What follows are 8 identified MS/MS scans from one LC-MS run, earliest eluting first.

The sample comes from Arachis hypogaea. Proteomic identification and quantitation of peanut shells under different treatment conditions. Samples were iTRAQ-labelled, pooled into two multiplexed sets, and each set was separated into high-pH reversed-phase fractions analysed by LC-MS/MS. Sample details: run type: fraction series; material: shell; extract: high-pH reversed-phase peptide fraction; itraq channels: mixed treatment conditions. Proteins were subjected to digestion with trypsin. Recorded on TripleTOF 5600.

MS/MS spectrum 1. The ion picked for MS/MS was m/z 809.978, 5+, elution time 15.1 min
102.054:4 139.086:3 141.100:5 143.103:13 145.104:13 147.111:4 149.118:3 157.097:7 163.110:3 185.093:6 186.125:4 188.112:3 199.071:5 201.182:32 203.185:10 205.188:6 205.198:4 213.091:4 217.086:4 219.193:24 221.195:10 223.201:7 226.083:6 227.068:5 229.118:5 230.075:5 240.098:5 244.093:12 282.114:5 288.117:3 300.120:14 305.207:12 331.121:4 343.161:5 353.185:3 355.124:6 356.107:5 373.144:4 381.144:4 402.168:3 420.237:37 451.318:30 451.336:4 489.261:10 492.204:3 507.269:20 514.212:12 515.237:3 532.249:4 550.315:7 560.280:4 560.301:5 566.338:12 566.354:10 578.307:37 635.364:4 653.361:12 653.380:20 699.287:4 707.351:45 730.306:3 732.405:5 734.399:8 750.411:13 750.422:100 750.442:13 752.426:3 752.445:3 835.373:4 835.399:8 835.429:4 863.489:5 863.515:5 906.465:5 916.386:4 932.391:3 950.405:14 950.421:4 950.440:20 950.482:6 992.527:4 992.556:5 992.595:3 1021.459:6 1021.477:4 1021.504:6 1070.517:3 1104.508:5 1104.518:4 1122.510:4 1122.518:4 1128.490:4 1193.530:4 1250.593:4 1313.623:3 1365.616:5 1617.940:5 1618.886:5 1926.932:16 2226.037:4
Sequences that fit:
1) (itraq8)-DSAEQDATAGDK(itraq8)EPDSVDNASENVEIPSDK(itraq8) 99%
Modified residues: an iTRAQ 8-plex tag on the N-terminus, an iTRAQ 8-plex tag on K12 and an iTRAQ 8-plex tag on K30 | Observed mass: 4044.854 Da | Order taken from the database: K12-E13, P14-S16, V17-V24
Explained peaks:
750.422: y4
707.351: b4
578.307: b3
420.237: b1
451.318: y1
653.380: y3
950.440: b6
507.269: b2
1926.932: b13
300.120: int. PDS
305.207: intact tag
244.093: int. QD
514.212: int. PDSVD
566.338: y2
489.261: b2-18
734.399: int. GDK(itraq8)E
835.399: b5
157.097: int. PS-28
550.315: a3
185.093: int. PS
229.118: int. VE
230.075: int. DN
992.556: y6
1104.508: b8-18
863.515: y5
343.161: int. ENV
1365.616: b11
560.301: b3-18
732.405: y4-18
1021.477: b7
1250.593: b10
1104.518: b16-18(2+)
213.091: int. PD
331.121: int. SEN
2226.037: b16
635.364: y3-18
1193.530: b9
102.054: E immonium
1122.518: b8
288.117: int. SAE
932.391: b6-18

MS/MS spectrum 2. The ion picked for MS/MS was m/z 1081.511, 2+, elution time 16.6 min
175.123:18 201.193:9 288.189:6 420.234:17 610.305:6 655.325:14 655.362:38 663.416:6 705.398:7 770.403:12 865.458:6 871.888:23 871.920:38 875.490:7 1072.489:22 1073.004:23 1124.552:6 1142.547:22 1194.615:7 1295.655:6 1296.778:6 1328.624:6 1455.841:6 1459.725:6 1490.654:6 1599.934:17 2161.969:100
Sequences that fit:
1) (itraq8)-DGVEEADRSEDGFYIR 90%
Modified residues: an iTRAQ 8-plex tag on the N-terminus | Observed mass: 2161.007 Da | Order taken from the database: G2-E4, A6-D7, R8-E10, G12-I15
Explained peaks:
655.362: y5
1073.004: parent-17(2+)
871.888: y15(2+)
1072.489: parent-18(2+)
1142.547: y9
175.123: y1
420.234: b1
770.403: y6
705.398: b4
1124.552: y9-18
1328.624: y11
1490.654: b11-17

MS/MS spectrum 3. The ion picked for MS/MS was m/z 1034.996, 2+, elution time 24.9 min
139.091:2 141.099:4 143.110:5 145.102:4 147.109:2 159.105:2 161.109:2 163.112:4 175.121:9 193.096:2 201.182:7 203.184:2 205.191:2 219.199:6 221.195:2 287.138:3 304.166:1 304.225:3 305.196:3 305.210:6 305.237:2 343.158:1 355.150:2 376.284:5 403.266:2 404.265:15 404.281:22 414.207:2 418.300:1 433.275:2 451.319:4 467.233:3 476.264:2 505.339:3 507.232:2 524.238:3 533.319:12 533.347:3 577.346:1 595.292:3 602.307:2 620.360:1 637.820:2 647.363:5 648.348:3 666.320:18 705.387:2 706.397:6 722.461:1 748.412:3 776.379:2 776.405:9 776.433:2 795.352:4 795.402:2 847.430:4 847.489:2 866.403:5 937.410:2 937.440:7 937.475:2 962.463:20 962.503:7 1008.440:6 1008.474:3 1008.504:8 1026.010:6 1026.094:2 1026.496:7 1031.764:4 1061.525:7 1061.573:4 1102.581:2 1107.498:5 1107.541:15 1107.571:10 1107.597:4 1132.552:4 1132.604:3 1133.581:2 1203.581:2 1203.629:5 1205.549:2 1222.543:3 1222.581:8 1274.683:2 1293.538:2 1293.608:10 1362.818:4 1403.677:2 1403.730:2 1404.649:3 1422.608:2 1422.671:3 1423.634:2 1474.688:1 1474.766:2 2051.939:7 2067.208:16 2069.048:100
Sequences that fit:
1) (itraq8)-VENEADVAAAEAAGYER 99%
Modified residues: an iTRAQ 8-plex tag on the N-terminus | Observed mass: 2067.977 Da | Order taken from the database: none
Explained peaks:
404.281: b1
962.463: b6
666.320: y6
1107.541: y11
533.319: b2
1293.608: y13
175.121: y1
776.405: b4
1222.581: y12
937.440: y9
1026.496: parent-17(2+)
1061.525: b7
1026.010: parent-18(2+)
305.210: intact tag
866.403: y8
647.363: b3
376.284: a1
1203.629: b9
847.430: b5
795.352: y7
1132.604: b8
1422.671: y14
1008.474: y10
748.412: a4
524.238: y4
595.292: y5
467.233: y3
505.339: a2
287.138: y2-17
1404.649: y14-18
1403.677: b11
1274.683: b10
1474.766: b12
1205.549: y12-17
507.232: y4-17
304.166: y2
343.158: int. AAAE

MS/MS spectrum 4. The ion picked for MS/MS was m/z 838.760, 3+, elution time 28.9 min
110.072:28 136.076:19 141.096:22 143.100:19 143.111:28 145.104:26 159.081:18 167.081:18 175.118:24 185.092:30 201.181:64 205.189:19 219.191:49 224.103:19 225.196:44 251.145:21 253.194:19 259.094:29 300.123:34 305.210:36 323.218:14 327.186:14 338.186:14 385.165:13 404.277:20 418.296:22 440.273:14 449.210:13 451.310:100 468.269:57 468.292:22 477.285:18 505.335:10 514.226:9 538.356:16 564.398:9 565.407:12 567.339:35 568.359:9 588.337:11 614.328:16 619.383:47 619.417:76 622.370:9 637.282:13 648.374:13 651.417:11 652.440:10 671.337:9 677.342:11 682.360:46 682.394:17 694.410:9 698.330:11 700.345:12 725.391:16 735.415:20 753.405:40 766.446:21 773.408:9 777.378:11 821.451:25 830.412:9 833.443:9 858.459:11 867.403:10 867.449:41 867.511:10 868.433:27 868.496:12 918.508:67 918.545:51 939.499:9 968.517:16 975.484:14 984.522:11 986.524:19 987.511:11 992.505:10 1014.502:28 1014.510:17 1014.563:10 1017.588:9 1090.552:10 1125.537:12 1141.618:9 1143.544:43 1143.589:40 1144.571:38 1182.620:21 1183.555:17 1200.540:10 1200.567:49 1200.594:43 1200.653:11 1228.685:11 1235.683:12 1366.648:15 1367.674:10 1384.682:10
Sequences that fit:
1) (itraq8)-YVDANFEGPSLVPSDPAK(itraq8) 99%
Modified residues: an iTRAQ 8-plex tag on the N-terminus and an iTRAQ 8-plex tag on K18 | Observed mass: 2513.258 Da | Order taken from the database: P9-S10, S14-D15, P16-A17
Explained peaks:
451.310: y1
619.417: y3
918.508: y6
468.269: b1
682.360: b3
1143.544: b7
1200.594: b8
867.449: b5
753.405: b4
305.210: intact tag
567.339: b2
821.451: y5
735.415: b4-18
136.076: Y immonium
986.524: a6
1014.510: b6
1183.555: b8-17
1366.648: b10-18
440.273: a1
1125.537: b7-18
987.511: a6+i
1200.653: y9-17
1367.674: b10-17
1384.682: b10
505.335: y2-17
1017.588: y7

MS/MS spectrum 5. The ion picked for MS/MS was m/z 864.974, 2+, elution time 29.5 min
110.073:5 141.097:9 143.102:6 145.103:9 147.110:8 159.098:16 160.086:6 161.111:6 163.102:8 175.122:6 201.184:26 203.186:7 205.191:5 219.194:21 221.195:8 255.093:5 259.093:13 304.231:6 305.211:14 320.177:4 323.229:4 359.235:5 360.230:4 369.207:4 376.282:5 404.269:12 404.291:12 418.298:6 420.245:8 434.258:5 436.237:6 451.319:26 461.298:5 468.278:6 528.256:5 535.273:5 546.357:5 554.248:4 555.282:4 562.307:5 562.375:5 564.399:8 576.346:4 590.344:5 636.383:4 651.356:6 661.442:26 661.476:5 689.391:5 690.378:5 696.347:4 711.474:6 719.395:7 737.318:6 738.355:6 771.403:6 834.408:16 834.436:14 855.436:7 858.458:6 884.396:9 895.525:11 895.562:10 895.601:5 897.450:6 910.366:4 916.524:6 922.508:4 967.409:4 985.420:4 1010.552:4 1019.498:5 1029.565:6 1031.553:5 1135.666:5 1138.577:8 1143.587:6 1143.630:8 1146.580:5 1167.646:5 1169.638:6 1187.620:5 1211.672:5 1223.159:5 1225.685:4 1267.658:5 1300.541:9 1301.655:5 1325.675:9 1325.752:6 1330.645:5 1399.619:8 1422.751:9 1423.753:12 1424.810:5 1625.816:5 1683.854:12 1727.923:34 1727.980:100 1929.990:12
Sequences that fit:
1) (itraq8)-VWEDPSFIK(itraq8) 90%
Modified residues: an iTRAQ 8-plex tag on the N-terminus and an iTRAQ 8-plex tag on K9 | Observed mass: 1727.933 Da | Order taken from the database: P5-S6
Explained peaks:
451.319: y1
305.211: intact tag
834.436: b4
404.291: b1
895.562: y5
1325.675: y8
564.399: y2
719.395: b3
711.474: y3
376.282: a1
590.344: b2
562.375: a2
1010.552: y6

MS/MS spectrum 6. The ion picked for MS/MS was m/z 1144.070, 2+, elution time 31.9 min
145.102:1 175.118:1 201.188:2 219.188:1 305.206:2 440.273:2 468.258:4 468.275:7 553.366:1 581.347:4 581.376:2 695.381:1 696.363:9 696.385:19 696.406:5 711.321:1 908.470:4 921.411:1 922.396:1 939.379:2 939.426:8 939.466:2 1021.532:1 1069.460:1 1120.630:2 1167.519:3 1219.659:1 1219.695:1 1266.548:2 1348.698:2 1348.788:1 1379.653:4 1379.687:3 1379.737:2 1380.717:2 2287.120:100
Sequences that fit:
1) (itraq8)-YIDPDLVVEPMSSTSSSR 99%
Modified residues: an iTRAQ 8-plex tag on the N-terminus | Observed mass: 2286.125 Da | Order taken from the database: P4-D5, P10-M11, S12-S17
Explained peaks:
2287.120: parent
696.385: b3
939.426: y9
468.275: b1
581.347: b2
908.470: b5
1167.519: y11
1379.687: y13
305.206: intact tag
1120.630: b7
440.273: a1
1348.698: b9
553.366: a2
711.321: y7
921.411: y9-18
922.396: y9-17
1219.695: b8
1021.532: b6
175.118: y1

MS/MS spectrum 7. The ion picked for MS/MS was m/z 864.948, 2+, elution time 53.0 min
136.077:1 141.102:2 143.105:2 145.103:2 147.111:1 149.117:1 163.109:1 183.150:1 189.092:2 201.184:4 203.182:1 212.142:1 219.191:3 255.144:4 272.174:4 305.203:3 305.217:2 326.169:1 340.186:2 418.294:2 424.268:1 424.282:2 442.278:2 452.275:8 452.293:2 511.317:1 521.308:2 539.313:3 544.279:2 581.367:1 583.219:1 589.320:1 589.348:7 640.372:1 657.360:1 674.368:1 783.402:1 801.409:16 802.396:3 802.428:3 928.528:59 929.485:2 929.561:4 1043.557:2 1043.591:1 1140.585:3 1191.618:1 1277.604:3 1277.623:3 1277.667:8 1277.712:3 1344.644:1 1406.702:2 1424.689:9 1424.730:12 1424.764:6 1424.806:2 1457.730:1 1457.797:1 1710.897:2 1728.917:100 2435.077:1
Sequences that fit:
1) (itraq8)-FSFDPLEFGIPR 99%
Modified residues: an iTRAQ 8-plex tag on the N-terminus | Observed mass: 1727.881 Da | Order taken from the database: P5-E7, G9-I10, P11-R12
Explained peaks:
1728.917: parent
928.528: y8
801.409: b4
452.275: b1
1277.667: y11
589.348: y5
272.174: y2
255.144: y2-17
1140.585: b7
539.313: b2
424.282: a1
340.186: int. PLE
442.278: y4
544.279: int. PLEFG
305.217: intact tag
1043.557: y9
521.308: b2-18
783.402: b4-18
424.268: y4-18
1457.730: b10
657.360: int. PLEFGI
326.169: int. DPL
511.317: a2

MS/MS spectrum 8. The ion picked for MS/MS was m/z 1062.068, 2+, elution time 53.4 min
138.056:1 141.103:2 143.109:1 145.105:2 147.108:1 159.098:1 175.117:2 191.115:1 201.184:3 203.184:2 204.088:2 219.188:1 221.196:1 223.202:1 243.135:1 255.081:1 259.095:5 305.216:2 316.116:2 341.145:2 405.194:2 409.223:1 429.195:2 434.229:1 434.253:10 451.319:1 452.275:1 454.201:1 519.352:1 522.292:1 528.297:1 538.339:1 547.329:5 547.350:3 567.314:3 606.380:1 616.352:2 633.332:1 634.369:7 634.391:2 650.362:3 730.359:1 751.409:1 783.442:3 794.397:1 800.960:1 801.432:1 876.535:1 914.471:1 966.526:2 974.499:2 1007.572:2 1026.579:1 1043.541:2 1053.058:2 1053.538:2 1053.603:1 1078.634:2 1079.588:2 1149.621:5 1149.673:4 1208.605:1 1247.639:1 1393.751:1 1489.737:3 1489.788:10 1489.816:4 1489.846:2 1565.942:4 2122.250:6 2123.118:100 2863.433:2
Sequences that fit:
1) (itraq8)-ELSPQDAAMLIQISFR 99%
Modified residues: an iTRAQ 8-plex tag on the N-terminus | Observed mass: 2122.121 Da | Order taken from the database: P4-D6, S14-F15
Explained peaks:
2123.118: parent
434.253: b1
1489.788: y13
634.369: b3
1149.621: y10
547.329: b2
650.362: y5
616.352: b3-18
1007.572: y8
1053.058: parent-18(2+)
341.145: int. PQD
305.216: intact tag
974.499: b6
175.117: y1
1078.634: y9
1053.538: parent-17(2+)
409.223: y3
519.352: a2
876.535: y7
1247.639: b9
606.380: a3
522.292: y4
633.332: y5-17